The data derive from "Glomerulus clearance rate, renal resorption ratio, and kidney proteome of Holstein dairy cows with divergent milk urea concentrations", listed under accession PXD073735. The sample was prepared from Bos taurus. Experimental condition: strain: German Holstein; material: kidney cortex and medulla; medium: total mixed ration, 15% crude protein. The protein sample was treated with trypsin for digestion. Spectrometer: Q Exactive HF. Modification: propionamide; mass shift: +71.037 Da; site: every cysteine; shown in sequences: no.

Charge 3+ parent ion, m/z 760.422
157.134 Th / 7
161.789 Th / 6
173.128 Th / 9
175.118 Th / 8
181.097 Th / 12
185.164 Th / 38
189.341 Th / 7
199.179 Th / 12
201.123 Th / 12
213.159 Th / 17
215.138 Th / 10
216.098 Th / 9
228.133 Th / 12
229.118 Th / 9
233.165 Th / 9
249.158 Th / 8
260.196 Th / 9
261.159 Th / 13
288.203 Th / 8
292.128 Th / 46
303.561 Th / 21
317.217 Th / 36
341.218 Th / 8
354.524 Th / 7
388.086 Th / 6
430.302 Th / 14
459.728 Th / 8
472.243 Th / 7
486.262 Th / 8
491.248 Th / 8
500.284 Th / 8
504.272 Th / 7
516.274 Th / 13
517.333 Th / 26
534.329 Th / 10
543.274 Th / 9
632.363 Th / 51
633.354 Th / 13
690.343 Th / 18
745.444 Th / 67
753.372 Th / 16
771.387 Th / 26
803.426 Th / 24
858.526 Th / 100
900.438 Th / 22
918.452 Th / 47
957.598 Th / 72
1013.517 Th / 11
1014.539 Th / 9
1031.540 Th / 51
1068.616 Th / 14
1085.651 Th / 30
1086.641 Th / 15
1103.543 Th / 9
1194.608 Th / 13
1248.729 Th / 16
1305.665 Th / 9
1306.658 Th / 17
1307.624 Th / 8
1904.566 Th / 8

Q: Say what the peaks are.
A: 185.164 (int VL-CO), 201.123 (a2), 213.159 (int VL), 228.133 (int QV), 229.118 (b2), 233.165 (int FL-CO), 260.196 (y2), 261.159 (int FL), 292.128 (int YQ), 317.217 (y3), 341.218 (int QVL), 430.302 (y4), 459.728 (b8(2+)), 472.243 (b4), 516.274 (b9(2+)), 517.333 (y5), 534.329 (y10-H2O(2+)), 632.363 (y6), 745.444 (y7), 753.372 (b7-H2O), 771.387 (b7), 858.526 (y8), 900.438 (b8-H2O), 918.452 (b8), 957.598 (y9), 1013.517 (b9-H2O), 1031.540 (b9), 1068.616 (y10-NH3), 1085.651 (y10), 1194.608 (b10), 1248.729 (y11)

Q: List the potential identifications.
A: EVKDVAEFLYQVLLDSIGLK
Reliability: 0.99
Other possibilities: none found

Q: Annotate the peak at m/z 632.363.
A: m/z: 632.363 | Ion: y6 | Description: the last 6 residues (DSIGLK), charge 1+